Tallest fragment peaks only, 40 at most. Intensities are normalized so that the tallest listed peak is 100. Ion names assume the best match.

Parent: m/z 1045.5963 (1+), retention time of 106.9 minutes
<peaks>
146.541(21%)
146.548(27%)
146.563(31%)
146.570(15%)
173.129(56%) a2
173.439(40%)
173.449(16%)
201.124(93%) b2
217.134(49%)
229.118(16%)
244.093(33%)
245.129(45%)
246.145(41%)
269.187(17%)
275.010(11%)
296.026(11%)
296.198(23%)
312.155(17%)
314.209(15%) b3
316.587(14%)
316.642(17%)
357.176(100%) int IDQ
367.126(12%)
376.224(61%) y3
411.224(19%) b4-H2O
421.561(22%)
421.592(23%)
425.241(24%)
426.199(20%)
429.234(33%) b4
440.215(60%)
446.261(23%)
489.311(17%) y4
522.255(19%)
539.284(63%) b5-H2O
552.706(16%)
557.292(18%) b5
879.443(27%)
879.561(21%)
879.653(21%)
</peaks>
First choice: TVIDQIPFL
P(correct): 0.99
Theoretical neutral mass: 1044.5855 Da; Precursor mass error: +3.3 ppm; Explained intensity: 39%; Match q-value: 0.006; Species: Homo sapiens; Residues the ladder does not order: T1-V2, P7-L9

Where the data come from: Source organism: Homo sapiens. Keep in mind that nobody digested this sample with a protease before measuring it. Spectrometer: Orbitrap Fusion.